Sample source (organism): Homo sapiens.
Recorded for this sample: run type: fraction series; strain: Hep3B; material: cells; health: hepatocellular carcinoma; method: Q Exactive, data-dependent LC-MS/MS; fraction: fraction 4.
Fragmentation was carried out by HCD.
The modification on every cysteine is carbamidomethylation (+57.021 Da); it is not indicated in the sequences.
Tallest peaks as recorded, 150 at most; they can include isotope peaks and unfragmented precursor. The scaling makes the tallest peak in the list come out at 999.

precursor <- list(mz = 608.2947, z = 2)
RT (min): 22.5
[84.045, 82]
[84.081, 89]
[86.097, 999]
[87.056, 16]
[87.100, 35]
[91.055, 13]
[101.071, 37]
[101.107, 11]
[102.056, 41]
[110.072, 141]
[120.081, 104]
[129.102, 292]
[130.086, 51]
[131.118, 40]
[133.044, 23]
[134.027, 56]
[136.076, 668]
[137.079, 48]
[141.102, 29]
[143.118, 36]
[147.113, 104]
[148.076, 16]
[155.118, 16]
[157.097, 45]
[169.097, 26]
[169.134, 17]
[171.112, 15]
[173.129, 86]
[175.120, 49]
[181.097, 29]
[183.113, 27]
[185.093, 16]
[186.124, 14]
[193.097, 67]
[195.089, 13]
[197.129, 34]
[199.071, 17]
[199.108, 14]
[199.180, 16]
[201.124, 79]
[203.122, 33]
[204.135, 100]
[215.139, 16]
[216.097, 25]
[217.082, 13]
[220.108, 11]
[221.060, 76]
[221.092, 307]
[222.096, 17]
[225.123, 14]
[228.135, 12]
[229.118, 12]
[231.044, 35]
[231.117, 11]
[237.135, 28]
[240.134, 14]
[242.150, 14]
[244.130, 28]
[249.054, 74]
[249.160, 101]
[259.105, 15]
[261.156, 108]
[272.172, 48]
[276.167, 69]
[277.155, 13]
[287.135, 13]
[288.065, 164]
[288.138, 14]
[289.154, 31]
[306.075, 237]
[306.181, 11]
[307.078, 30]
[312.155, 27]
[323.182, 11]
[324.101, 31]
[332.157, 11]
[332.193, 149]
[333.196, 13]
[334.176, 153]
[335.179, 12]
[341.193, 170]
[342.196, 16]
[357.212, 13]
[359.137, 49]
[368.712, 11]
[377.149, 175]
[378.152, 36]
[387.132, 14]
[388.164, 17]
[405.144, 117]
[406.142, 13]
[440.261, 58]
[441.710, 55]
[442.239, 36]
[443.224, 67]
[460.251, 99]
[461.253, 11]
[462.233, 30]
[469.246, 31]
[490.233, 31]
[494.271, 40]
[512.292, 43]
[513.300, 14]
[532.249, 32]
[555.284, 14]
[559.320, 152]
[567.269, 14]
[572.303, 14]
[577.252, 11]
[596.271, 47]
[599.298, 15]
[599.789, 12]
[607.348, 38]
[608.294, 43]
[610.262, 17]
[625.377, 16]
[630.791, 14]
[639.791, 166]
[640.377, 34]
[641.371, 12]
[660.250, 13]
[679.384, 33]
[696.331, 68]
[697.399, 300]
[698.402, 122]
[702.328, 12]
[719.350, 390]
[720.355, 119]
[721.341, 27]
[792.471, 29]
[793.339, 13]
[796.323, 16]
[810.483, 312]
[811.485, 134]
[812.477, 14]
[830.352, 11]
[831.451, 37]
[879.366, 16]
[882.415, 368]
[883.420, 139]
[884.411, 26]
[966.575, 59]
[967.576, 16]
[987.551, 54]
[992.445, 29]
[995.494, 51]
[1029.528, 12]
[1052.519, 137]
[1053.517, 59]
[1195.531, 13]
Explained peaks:
84.045: immonium Q-NH3
84.081: immonium K-NH3
86.097: immonium L/I
87.100: immonium L/I isotope
101.071: immonium Q
101.107: immonium K
129.102: y1-H2O
130.086: y1-NH3
133.044: immonium C(cam)
136.076: immonium Y
137.079: immonium Y isotope
143.118: internal GL-CO
147.113: y1
171.112: internal GL
186.124: y2-H2O
193.097: a2
204.135: y2
221.092: b2
222.096: b2 isotope
228.135: internal VQ
244.130: y3-NH3
249.160: internal LY-CO
261.156: y3
277.155: internal LY
306.181: a3
324.101: internal YC
332.193: y4
333.196: y4 isotope
334.176: b3
335.179: b3 isotope
388.164: internal CVQ
441.710: y8 2+
443.224: y5-NH3
460.251: y5
461.253: y5 isotope
559.320: y6
608.294: parent 2+
702.328: y7-NH3
719.350: y7
720.355: y7 isotope
882.415: y8
883.420: y8 isotope
995.494: y9
1052.519: y10
1053.517: y10 isotope
Candidates:
* YGLYCVQAGGK (0.99)
Mods: only the fixed ones
Theoretical neutral mass: 1214.5754 Da
Error: -0.4 ppm
Backbone bonds with an ion: 10 of 10
Precursor neutral mass: 1214.575 Da